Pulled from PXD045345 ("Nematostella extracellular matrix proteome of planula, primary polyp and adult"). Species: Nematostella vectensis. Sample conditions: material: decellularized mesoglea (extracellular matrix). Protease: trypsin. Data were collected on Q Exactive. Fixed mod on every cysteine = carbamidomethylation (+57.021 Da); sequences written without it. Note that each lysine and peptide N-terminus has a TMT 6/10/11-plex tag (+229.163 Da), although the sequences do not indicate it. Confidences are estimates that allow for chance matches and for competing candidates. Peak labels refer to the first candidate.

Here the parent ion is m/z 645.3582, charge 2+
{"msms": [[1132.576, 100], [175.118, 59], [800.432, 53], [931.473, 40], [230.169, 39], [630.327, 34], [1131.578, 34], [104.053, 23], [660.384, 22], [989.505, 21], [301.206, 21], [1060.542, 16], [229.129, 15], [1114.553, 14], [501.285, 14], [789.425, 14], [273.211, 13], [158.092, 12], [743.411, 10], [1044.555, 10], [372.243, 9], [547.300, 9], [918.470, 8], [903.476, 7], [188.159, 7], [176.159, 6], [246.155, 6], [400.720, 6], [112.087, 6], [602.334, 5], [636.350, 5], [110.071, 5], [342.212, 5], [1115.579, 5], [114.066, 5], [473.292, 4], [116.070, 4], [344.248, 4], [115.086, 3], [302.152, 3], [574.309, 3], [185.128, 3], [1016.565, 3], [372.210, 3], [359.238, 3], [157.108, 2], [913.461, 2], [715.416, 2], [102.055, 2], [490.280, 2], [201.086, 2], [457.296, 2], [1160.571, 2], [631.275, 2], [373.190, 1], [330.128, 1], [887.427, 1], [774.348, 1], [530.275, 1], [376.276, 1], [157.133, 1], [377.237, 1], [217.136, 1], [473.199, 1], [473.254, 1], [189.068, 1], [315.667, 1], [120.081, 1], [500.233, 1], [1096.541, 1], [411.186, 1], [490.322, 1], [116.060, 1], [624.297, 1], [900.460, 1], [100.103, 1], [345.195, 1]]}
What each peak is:
175.118: y1 +R
246.155: y2 +A
359.238: y3 +I
490.280: y4 +M
547.300: y5 +G
660.384: y6 +I
789.425: y7 +E
918.470: y8 +E
989.505: y9 +A
301.206: b1 +A
372.243: b2 +A
501.285: b3 +E
630.327: b4 +E
743.411: b5 +I
800.432: b6 +G
931.473: b7 +M
1044.555: b8 +I
157.108: y1-H2O
158.092: y1-NH3
229.129: y2-NH3
342.212: y3-NH3
473.254: y4-NH3
530.275: y5-NH3
900.460: y8-H2O
913.461: b7-H2O
273.211: a1
344.248: a2
473.292: a3
602.334: a4
715.416: a5
903.476: a7
1016.565: a8
636.350: precursor-H2O^2
157.133: int IA-CO
185.128: int IA
189.068: int GM
201.086: int AE
302.152: int IGM
330.128: int AEE
373.190: int GMIA
102.055: immonium E
104.053: immonium M
112.087: immonium R-NH3
230.169: whole tag
Candidates:
* AAEEIGMIAR (prob. 99%)
Modified residues: only the fixed ones
Elemental formula: C52[13C]4H97N14[15N]O17S
Calculated mass: 1288.7012 Da
Mass error: +0.5 ppm
Intensity explained: 68%
Bond coverage: 9 of 9
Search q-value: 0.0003
Protein: C-1-tetrahydrofolate synthase, cytoplasmic (NEMVEDRAFT_v1g158170, A7RG51)
Location: 60-69
Taxon: Nematostella vectensis
Stretches of unproven order: none